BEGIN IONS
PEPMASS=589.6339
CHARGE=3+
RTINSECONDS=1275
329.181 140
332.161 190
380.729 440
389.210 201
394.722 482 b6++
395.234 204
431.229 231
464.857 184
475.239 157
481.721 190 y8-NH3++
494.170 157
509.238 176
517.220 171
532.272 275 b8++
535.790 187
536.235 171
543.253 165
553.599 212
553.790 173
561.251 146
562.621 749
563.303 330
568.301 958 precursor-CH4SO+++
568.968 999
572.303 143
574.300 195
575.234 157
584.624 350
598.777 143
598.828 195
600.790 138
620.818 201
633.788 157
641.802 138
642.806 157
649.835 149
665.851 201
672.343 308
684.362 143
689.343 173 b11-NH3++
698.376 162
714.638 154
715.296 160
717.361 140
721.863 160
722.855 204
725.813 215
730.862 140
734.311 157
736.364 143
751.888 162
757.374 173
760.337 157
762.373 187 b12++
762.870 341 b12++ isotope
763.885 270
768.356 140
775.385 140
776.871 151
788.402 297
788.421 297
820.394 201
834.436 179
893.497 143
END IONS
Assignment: KRNEIFQM[Oxidation]AM[Oxidation]LEPK
P(correct): 0.60
Precursor neutral mass: 1765.880 Da

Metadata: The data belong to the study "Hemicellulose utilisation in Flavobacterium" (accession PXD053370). The sample was taken from Flavobacterium sp. F52. Sample details: material: whole cells; medium: minimal A medium with glucose. Protease used: trypsin. Instrument of acquisition: Orbitrap Fusion.